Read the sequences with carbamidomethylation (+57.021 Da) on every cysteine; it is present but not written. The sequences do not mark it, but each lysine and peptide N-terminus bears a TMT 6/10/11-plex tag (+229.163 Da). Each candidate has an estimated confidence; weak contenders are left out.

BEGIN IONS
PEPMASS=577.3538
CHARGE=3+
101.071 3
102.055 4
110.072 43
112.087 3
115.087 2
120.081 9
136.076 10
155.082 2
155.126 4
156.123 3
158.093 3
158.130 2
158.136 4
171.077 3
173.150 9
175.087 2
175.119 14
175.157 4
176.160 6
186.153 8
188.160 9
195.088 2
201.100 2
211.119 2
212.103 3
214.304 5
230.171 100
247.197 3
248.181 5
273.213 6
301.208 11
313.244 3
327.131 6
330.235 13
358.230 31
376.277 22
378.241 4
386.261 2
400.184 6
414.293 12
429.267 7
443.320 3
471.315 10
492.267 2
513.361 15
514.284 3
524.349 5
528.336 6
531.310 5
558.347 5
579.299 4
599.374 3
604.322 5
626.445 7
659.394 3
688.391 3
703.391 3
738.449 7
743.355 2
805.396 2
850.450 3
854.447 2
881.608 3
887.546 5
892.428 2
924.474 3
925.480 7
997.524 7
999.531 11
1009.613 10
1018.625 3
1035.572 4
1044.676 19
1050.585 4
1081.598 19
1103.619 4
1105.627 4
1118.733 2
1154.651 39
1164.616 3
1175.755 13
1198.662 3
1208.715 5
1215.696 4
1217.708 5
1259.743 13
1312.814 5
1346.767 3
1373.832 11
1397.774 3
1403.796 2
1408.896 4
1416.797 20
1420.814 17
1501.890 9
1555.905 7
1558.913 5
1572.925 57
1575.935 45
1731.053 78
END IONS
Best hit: QISEYKFK - good, 90%
Mods: only the fixed ones
Calculated monoisotopic mass: 1729.0383 Da
Bonds covered: 5 of 7
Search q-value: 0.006
From protein: Leucine-rich repeat flightless-interacting protein 2 (LRRFIP2, Q9Y608)
Protein positions: 629-636
Protein's organism: Homo sapiens
Annotation:
m/z 376.28: y_1
m/z 1259.74: y_6
m/z 358.23: b_1
m/z 471.32: b_2
m/z 558.35: b_3
m/z 850.45: b_5
m/z 330.24: a_1
m/z 443.32: a_2
m/z 101.07: immonium Q
m/z 102.06: immonium E
m/z 120.08: immonium F
m/z 136.08: immonium Y
m/z 230.17: cleaved tag

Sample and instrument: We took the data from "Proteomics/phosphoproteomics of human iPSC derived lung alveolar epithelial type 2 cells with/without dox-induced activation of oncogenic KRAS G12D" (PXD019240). Sample species: Homo sapiens. The proteins underwent trypsin digestion. Spectra were acquired on Q Exactive HF-X. Multiply charged fragments may be listed at their singly charged m/z, since the data were charge-deconvoluted.